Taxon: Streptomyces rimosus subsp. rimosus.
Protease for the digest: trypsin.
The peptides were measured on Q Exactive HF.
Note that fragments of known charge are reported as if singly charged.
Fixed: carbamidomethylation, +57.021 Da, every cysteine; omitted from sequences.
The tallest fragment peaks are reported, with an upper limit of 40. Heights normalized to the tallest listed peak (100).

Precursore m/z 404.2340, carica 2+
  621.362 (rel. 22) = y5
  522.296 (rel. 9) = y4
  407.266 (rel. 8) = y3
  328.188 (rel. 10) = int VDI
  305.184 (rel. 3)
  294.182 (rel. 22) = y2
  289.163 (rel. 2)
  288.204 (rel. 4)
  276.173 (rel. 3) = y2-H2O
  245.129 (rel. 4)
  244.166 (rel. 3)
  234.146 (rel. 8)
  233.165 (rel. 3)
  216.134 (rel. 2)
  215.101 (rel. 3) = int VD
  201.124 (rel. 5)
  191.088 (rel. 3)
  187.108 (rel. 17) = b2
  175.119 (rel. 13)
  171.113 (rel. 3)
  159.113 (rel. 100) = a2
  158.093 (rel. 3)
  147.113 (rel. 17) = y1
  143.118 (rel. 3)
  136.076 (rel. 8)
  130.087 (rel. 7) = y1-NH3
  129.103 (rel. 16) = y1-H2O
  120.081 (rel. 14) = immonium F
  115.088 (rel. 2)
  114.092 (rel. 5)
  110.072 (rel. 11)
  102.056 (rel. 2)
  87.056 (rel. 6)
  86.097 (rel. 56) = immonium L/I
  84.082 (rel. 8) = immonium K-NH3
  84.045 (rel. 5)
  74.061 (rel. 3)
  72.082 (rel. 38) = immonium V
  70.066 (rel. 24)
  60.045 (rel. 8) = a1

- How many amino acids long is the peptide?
  Residue count: 7.

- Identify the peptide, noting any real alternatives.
  SVVDIFK (firm, 99%)

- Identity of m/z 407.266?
  Peak at m/z 407.266, assigned y3: the last 3 residues (IFK), charge 1+.

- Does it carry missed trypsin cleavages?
  No missed cleavages.

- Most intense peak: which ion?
  m/z: 159.113 | Ion: a2 | Description: the first 2 residues (SV), charge 1+, minus CO

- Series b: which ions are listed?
  b2.